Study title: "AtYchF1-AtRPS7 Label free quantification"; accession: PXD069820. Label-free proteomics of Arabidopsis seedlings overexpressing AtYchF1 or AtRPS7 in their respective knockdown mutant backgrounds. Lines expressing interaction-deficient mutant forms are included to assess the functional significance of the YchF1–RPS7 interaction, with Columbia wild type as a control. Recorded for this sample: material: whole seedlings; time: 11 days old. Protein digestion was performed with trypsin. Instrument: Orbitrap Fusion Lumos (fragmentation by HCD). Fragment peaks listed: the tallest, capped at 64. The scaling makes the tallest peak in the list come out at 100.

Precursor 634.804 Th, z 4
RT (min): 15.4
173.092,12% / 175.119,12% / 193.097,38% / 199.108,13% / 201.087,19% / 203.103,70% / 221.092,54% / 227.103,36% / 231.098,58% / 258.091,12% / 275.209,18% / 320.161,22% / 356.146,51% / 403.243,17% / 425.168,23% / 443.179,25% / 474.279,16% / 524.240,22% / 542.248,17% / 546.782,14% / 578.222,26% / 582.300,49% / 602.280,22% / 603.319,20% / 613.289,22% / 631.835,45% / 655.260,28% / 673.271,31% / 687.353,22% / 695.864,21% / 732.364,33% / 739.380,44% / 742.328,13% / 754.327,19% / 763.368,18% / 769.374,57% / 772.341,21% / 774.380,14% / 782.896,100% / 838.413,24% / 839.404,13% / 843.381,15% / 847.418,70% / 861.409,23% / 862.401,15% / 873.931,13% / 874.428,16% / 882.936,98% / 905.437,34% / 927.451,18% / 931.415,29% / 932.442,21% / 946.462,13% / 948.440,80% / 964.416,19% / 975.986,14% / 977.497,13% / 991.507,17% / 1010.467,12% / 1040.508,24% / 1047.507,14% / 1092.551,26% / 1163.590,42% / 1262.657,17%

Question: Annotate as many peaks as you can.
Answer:
m/z 173.09: internal-AT
m/z 199.11: internal-EP-CO
m/z 201.09: internal-AE
m/z 203.10: a2
m/z 227.10: internal-EP
m/z 231.10: b2
m/z 275.21: y2
m/z 356.15: internal-EPE
m/z 443.18: internal-PEES
m/z 542.25: internal-PEESV
m/z 546.78: y9^2
m/z 582.30: y10^2
m/z 613.29: internal-PEESVA
m/z 631.84: y11^2
m/z 655.26: b6-H2O
m/z 673.27: b6
m/z 687.35: y12-NH3^2
m/z 695.86: y12^2
m/z 739.38: y13^2
m/z 754.33: b7-H2O
m/z 769.37: y21^3
m/z 772.34: b7
m/z 774.38: y14-NH3^2
m/z 782.90: y14^2
m/z 838.41: y15-H2O^2
m/z 843.38: b8
m/z 847.42: y15^2
m/z 873.93: y16-H2O^2
m/z 874.43: y16-NH3^2
m/z 882.94: y16^2
m/z 975.99: y18^2
m/z 991.51: y8
m/z 1040.51: y19^2
m/z 1092.55: y9
m/z 1163.59: y10
m/z 1262.66: y11

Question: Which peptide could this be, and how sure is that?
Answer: TEPEESVAESSQVATSNKEEEKK
Posterior probability: 99%
Could also be: none found

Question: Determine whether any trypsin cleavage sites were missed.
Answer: 2 (after K18 and K22).

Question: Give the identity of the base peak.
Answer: That's y14^2 at m/z 782.896, in other words the last 14 residues (SSQVATSNKEEEKK), charge 2+.